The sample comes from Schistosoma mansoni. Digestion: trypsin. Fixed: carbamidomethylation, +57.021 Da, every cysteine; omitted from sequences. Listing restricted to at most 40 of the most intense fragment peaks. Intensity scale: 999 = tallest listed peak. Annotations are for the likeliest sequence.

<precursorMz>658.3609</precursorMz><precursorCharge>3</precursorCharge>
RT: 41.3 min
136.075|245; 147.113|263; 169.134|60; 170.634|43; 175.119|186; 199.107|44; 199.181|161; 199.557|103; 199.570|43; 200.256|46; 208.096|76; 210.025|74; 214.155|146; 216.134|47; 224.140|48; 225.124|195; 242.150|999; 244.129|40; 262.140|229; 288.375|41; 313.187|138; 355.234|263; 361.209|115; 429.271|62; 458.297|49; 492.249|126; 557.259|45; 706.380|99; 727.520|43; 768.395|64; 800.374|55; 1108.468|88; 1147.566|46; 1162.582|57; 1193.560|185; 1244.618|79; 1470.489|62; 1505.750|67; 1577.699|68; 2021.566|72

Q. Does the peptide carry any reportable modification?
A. No modifications to list.

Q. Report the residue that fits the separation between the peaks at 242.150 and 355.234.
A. The gap comes to 113.084. The residue that fits is leucine or isoleucine (L/I), residue mass 113.084.

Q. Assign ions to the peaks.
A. 147.11 = y1; 214.16 = a2; 216.13 = int. SK; 224.14 = b2-H2O; 225.12 = b2-NH3; 242.15 = b2; 244.13 = y2-H2O; 262.14 = y2; 313.19 = int. PSK; 355.23 = b3; 361.21 = y3; 492.25 = y4; 557.26 = int. PSKED; 706.38 = y6; 1505.75 = y13

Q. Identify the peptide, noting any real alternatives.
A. IQIIPSKEDDKTIMVDK
Confidence: 99%
Other possibilities: none in contention

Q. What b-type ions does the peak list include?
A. b2 and b3.

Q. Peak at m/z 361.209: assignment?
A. m/z 361.209 is labelled y3, which refers to the last 3 residues (VDK), charge 1+.

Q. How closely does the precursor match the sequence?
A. Expected m/z 658.3590; deviation +2.9 ppm.

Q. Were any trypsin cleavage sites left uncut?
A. Missed cleavages: 2; C-terminal to K7 and K11.